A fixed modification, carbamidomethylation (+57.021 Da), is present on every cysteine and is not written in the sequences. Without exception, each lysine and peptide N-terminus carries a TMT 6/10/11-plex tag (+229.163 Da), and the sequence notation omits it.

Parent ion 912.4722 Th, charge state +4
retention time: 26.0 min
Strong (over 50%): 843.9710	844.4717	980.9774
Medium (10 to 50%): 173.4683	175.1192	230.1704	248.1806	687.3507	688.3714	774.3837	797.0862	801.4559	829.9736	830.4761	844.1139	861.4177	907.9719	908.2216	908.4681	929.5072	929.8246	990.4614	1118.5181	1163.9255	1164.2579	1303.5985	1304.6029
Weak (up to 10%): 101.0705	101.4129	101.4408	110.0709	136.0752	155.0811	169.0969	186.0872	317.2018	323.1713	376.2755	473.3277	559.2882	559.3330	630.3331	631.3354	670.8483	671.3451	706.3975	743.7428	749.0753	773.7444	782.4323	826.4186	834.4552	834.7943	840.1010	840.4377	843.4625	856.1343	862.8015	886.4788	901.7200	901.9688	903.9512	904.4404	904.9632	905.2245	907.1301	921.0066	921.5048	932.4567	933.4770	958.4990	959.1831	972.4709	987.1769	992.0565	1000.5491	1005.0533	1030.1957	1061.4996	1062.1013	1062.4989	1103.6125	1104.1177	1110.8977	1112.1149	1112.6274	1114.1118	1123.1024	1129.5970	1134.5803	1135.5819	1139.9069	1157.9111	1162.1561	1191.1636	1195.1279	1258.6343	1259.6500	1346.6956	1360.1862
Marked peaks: nothing assigned
Likeliest peptide: no confident match
Observed mass: 3645.860 Da

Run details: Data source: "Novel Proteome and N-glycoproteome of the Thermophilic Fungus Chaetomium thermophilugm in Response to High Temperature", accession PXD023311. The sample under study is from Thermochaetoides thermophila. Proteolysis was carried out with trypsin. Mass spectrometer: Q Exactive Plus. Fragmentation method: HCD.